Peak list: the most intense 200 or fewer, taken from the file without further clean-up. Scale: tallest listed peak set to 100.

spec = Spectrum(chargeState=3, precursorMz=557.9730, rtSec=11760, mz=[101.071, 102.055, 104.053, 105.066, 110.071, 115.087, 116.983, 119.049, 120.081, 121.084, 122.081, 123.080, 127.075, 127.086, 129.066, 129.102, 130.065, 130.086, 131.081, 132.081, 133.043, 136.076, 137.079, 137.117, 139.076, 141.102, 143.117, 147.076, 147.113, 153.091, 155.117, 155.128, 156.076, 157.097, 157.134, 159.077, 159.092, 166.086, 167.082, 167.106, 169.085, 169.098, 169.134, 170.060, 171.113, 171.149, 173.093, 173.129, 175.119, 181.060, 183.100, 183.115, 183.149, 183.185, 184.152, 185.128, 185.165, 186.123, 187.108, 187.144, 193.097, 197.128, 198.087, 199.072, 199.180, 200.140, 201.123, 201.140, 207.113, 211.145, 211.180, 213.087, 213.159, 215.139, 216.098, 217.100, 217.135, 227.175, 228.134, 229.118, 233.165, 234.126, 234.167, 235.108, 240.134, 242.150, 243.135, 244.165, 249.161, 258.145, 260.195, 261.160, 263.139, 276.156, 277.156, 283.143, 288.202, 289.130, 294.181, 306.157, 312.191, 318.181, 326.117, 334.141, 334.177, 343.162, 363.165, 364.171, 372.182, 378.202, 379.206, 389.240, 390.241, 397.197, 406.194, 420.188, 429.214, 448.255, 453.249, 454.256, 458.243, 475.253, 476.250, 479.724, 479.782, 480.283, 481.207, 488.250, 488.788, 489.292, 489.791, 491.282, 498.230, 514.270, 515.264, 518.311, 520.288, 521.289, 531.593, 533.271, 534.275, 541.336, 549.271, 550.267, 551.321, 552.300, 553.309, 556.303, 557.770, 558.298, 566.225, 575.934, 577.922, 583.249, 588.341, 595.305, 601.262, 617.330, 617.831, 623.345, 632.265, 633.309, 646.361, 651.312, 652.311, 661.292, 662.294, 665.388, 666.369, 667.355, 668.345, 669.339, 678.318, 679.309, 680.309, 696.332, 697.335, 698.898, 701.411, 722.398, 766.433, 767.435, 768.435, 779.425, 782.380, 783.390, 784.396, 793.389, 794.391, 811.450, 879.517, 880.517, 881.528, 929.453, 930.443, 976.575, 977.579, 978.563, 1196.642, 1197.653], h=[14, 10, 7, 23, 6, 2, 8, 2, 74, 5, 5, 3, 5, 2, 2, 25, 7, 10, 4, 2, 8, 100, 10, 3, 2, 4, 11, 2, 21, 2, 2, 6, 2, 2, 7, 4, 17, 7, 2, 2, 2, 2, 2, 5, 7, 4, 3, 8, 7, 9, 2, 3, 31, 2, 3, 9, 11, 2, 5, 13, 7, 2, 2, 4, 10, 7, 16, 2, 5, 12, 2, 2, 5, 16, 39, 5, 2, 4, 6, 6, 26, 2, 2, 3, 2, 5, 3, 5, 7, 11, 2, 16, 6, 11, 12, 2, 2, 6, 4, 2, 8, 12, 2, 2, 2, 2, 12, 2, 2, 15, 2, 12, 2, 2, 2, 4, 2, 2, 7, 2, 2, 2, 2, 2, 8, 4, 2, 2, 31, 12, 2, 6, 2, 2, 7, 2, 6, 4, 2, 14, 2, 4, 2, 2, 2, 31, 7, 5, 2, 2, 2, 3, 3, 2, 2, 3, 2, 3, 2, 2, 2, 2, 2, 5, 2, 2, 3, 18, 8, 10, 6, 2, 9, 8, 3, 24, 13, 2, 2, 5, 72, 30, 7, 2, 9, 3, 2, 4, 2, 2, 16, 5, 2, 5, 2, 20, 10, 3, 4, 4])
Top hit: SQFIGYPITLYLEK
Assignment confidence: 0.50
Not ruled out: SQFLGYPITLYLEK - 0.50
I/L variants: identical fragment masses.
Peak assignments under the best match: 136.076 -> immonium Y | 120.081 -> immonium F | 766.433 -> y6 | 216.098 -> b2 | 488.788 -> y8^2+ | 552.300 -> y4 | 183.149 -> PI-CO internal | 767.435 -> y6 13C | 233.165 -> FI-CO internal | 129.102 -> y1-H2O | 696.332 -> b6 | 147.113 -> y1 | 976.575 -> y8 | 665.388 -> y5 | 215.139 -> IT internal | 261.160 -> FI internal | 879.517 -> y7 | 378.202 -> TLY internal | 533.271 -> b5 | 101.071 -> immonium Q | 187.144 -> IT-CO internal | 697.335 -> b6 13C | 489.292 -> y8^2+ 13C | 318.181 -> FIG internal | 211.145 -> PI internal | 363.165 -> b3 | 389.240 -> y3 | 277.156 -> LY internal | 276.156 -> y2 | 143.117 -> IG-CO internal | 258.145 -> y2-H2O | 137.079 -> immonium Y 13C | 102.055 -> immonium E | 977.579 -> y8 13C | 130.086 -> y1-NH3 | 678.318 -> b6-H2O | 679.309 -> b6-NH3 | 479.782 -> y8-H2O^2+ | 312.191 -> PIT internal | 171.113 -> IG internal | 249.161 -> LY-CO internal | 515.264 -> b5-H2O | 768.435 -> y6 13C2 | 130.065 -> y2-NH3^2+ | 491.282 -> ITLY internal | 121.084 -> immonium F 13C | 880.517 -> y7 13C | 217.100 -> b2 13C | 480.283 -> y8-H2O^2+ 13C | 1196.642 -> y10 | 199.072 -> b2-NH3 | 1197.653 -> y10 13C | 294.181 -> PIT-H2O internal | 793.389 -> b7 | 680.309 -> b6-NH3 13C | 243.135 -> LE internal | 184.152 -> PI-CO internal 13C | 476.250 -> b4 | 588.341 -> PITLY internal | 379.206 -> TLY internal 13C | 390.241 -> LYL internal | 197.128 -> IT-H2O internal | 234.167 -> FI-CO internal 13C | 881.528 -> y7 13C2 | 334.177 -> IGY internal | 364.171 -> b3 13C | 534.275 -> b5 13C | 794.391 -> b7 13C | 458.243 -> b4-H2O | 448.255 -> a4 | 198.087 -> b2-H2O | 406.194 -> YLE internal | 646.361 -> y11-H2O^2+ | 475.253 -> YPIT internal | 489.791 -> y8^2+ 13C2

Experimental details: Sample organism: Homo sapiens. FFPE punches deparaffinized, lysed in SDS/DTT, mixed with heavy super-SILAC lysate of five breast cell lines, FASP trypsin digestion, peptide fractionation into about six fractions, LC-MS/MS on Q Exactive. Sample conditions: material: breast tumour tissue (FFPE) spiked with super-SILAC mix. Peptides were fragmented with HCD.